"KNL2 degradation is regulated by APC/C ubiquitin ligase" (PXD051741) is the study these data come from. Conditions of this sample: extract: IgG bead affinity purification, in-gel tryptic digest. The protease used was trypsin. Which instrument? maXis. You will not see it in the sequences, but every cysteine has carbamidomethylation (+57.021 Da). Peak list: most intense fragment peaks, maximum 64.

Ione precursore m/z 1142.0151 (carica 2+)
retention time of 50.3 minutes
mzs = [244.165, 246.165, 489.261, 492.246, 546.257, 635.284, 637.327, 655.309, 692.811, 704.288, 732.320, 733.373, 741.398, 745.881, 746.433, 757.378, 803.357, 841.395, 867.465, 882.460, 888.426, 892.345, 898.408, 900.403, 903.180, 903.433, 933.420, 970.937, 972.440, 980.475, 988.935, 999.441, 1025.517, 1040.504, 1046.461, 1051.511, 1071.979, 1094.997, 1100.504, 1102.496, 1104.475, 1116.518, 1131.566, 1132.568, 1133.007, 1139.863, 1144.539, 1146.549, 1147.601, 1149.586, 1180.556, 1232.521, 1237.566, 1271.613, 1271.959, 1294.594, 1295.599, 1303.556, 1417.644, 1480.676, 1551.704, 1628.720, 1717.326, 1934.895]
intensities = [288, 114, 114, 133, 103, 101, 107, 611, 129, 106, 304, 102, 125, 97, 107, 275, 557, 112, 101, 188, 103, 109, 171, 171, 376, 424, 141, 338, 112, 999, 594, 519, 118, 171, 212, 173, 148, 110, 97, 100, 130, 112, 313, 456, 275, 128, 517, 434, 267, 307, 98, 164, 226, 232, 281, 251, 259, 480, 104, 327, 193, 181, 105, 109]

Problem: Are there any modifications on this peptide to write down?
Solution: Yes, oxidation on M18.

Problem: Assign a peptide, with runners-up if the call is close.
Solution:
* ADVGPYEAWGGEAPEVYM[Oxidation]TPK, 99%

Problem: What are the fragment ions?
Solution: y2 = 244.17, y4 = 492.25, y5 = 655.31, b7 = 732.32, b8 = 803.36, y17++ = 970.94, y8 = 980.48, y18++ = 999.44, b10 = 1046.46, y9 = 1051.51, p-H2O++ = 1133.01, y10 = 1180.56, b12 = 1232.52, y11 = 1237.57, y12 = 1294.59, y12 M+1 = 1295.60, b13 = 1303.56, y13 = 1480.68, y14 = 1551.70, b16 = 1628.72

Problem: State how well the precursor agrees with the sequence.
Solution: The deviation from the calculated m/z of 1142.0174 is -2.0 ppm.

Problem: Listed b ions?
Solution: b7, b8, b10, b12, b13 and b16.